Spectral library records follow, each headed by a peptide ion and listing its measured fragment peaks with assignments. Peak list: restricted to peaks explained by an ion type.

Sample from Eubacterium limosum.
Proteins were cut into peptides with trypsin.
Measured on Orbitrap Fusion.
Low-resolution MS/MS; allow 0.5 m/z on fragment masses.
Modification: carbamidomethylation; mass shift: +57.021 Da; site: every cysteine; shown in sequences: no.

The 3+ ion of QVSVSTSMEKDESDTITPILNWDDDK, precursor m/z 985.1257
1) 492.19 (4) "y4"
2) 558.56 (15) "y9^2+"
3) 609.06 (15) "y10^2+"
4) 678.41 (8) "y5"
5) 679.29 (4) "y5 isotope"
6) 753.66 (10) "b14-18^2+"
7) 762.64 (8) "b14^2+"
8) 792.38 (22) "y6"
9) 793.46 (12) "y6 isotope"
10) 813.28 (17) "b15^2+"
11) 860.72 (60) "b16-18^2+"
12) 869.73 (53) "b16^2+"
13) 905.54 (16) "y7"
14) 906.55 (11) "y7 isotope"
15) 911.23 (60) "b17-18^2+"
16) 920.16 (75) "b17^2+"
17) 968.51 (9) "b18^2+"
18) 1025.26 (13) "b19^2+"
19) 1081.84 (14) "b20^2+"
20) 1098.67 (3) "y9-17"
21) 1115.56 (100) "y9"
22) 1116.56 (88) "y9 isotope"
23) 1138.81 (5) "b21^2+"
24) 1176.81 (8) "y20^2+"
25) 1216.69 (95) "y10"
26) 1217.62 (89) "y10 isotope"
27) 1232.04 (8) "b22^2+"
28) 1304.59 (4) "b12-17"
29) 1320.41 (5) "y23^2+"
30) 1329.76 (5) "y11"
31) 1363.95 (33) "y24^2+"
32) 1430.78 (7) "y12"
33) 1431.77 (4) "y12 isotope"
Conf.: almost certain

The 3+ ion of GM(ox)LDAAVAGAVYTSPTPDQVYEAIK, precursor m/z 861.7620
1) 433.19 (5) "b4"
2) 504.21 (10) "b5"
3) 531.88 (23) "y9^2+"
4) 568.51 (13) "b12^2+"
5) 575.26 (15) "b6"
6) 623.35 (9) "y5"
7) 631.10 (81) "y11^2+"
8) 653.49 (34) "b14-18^2+"
9) 656.33 (7) "b7-18"
10) 662.54 (9) "b14^2+"
11) 674.23 (62) "b7"
12) 724.92 (19) "y13^2+"
13) 745.31 (38) "b8"
14) 746.27 (15) "b8 isotope"
15) 802.38 (14) "b9"
16) 806.54 (100) "y14^2+"
17) 845.35 (5) "a10"
18) 847.05 (18) "y15-18^2+"
19) 873.39 (18) "b10"
20) 874.43 (10) "b10 isotope"
21) 920.16 (63) "y17^2+"
22) 955.63 (77) "y18^2+"
23) 972.40 (61) "b11"
24) 973.42 (29) "b11 isotope"
25) 1005.18 (21) "y19^2+"
26) 1040.66 (13) "y20^2+"
27) 1062.51 (28) "y9"
28) 1063.49 (12) "y9 isotope"
29) 1135.53 (12) "b12"
30) 1136.50 (7) "b12 isotope"
31) 1162.69 (22) "b23^2+"
32) 1210.18 (12) "b24-18^2+"
33) 1219.15 (62) "b24^2+"
34) 1236.54 (14) "b13"
35) 1237.58 (11) "b13 isotope"
36) 1242.68 (5) "y11-18"
37) 1243.59 (5) "y11-17"
38) 1260.56 (82) "y11"
39) 1261.64 (36) "y11 isotope"
40) 1323.59 (23) "b14"
41) 1324.69 (11) "b14 isotope"
42) 1347.66 (13) "y12"
43) 1348.74 (6) "y12 isotope"
44) 1448.75 (5) "y13"
45) 1521.67 (8) "b16"
Conf.: almost certain

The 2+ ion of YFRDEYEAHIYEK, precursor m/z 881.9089
1) 439.21 (47) "y3 or a3"
2) 552.34 (10) "y4"
3) 582.17 (19) "b4"
4) 606.38 (82) "b9^2+"
5) 648.82 (14) "y10^2+"
6) 662.84 (100) "b10^2+"
7) 689.36 (16) "y5"
8) 726.89 (8) "y11^2+"
9) 744.44 (73) "b11^2+"
10) 760.49 (30) "y6"
11) 809.08 (97) "b12^2+"
12) 872.73 (36) "prec-18^2+"
13) 975.43 (6) "a7"
14) 1003.44 (47) "b7"
15) 1004.32 (17) "b7 isotope"
16) 1052.55 (17) "y8"
17) 1053.56 (7) "y8 isotope"
18) 1074.40 (32) "b8"
19) 1163.57 (7) "y9-18"
20) 1181.54 (13) "y9"
21) 1211.50 (36) "b9"
22) 1212.43 (31) "b9 isotope"
23) 1296.49 (47) "y10"
24) 1297.61 (23) "y10 isotope"
25) 1324.58 (80) "b10"
26) 1325.51 (47) "b10 isotope"
27) 1487.58 (30) "b11"
28) 1488.67 (28) "b11 isotope"
Conf.: almost certain

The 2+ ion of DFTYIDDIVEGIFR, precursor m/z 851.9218
1) 322.16 (35) "y2"
2) 346.17 (7) "b3-18"
3) 492.24 (100) "y4"
4) 493.35 (9) "y4 isotope"
5) 621.30 (67) "y5"
6) 640.28 (41) "b5"
7) 720.64 (81) "y12^2+"
8) 833.38 (19) "y7"
9) 842.88 (32) "prec-18^2+"
10) 948.48 (18) "y8"
11) 949.50 (11) "y8 isotope"
12) 965.49 (14) "b8-18"
13) 983.33 (20) "b8"
14) 984.38 (10) "b8 isotope"
15) 1063.54 (76) "y9"
16) 1064.41 (65) "y9 isotope"
17) 1082.35 (22) "b9"
18) 1176.54 (69) "y10"
19) 1177.52 (22) "y10 isotope"
20) 1193.42 (14) "b10-18"
21) 1211.54 (48) "b10"
22) 1212.43 (43) "b10 isotope"
23) 1339.67 (10) "y11"
24) 1363.74 (7) "b12-18"
25) 1381.53 (79) "b12"
26) 1382.57 (33) "b12 isotope"
Conf.: almost certain

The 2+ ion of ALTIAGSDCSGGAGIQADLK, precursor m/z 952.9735
1) 381.26 (14) "b4-18"
2) 452.47 (21) "b5-18"
3) 470.29 (19) "b5"
4) 574.36 (25) "y5"
5) 729.42 (13) "b8"
6) 744.55 (58) "y7"
7) 797.63 (19) "y8-18"
8) 872.53 (20) "y9"
9) 929.74 (35) "y10"
10) 943.77 (64) "prec-18^2+"
11) 1016.78 (42) "y11"
12) 1072.54 (17) "b12-18"
13) 1291.78 (16) "y13"
14) 1331.70 (31) "b15"
15) 1332.68 (19) "b15 isotope"
16) 1435.65 (100) "y15"
17) 1436.81 (51) "y15 isotope"
18) 1512.88 (14) "b17-18"
19) 1530.94 (32) "b17"
20) 1645.81 (18) "b18"
21) 1758.90 (14) "b19"
Conf.: almost certain